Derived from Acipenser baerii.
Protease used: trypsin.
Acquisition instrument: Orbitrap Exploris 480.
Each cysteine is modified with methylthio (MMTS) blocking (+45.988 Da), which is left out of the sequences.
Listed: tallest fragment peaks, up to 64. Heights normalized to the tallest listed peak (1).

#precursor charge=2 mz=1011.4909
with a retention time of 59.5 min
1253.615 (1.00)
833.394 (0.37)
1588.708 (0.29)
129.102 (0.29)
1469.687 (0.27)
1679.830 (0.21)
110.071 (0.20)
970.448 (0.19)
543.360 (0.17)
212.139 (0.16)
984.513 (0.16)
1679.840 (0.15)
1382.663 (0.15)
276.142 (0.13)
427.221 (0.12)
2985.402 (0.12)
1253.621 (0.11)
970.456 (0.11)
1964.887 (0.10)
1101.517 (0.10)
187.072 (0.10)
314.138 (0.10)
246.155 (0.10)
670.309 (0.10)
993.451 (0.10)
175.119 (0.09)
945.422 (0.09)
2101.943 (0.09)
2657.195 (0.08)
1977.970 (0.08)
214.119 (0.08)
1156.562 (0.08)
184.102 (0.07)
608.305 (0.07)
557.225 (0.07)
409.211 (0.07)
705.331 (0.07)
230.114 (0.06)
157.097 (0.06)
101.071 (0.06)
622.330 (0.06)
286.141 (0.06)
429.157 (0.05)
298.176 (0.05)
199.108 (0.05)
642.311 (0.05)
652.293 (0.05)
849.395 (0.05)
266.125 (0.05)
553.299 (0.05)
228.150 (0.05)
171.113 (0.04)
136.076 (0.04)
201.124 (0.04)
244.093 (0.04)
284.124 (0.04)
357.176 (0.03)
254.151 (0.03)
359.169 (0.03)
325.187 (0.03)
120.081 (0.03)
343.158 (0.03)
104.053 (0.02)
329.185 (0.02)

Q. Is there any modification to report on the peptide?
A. No modifications to list.

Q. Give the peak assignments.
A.
175.119  y1
543.360  y5
984.513  y8
1156.562  y10
1253.615  y11
1382.663  y12
1469.687  y13
1679.830  y15
157.097  b2
214.119  b3
343.158  b4
553.299  b6
129.102  a2
284.124  internal-GEP
286.141  internal-VGE
298.176  internal-PLS
427.221  internal-EPLS
136.076  Y immonium

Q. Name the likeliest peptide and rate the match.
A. GVGEPLSEPGDYYDGLVVR [99%]

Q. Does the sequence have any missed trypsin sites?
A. It has none.

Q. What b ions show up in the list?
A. b2, b3, b4 and b6.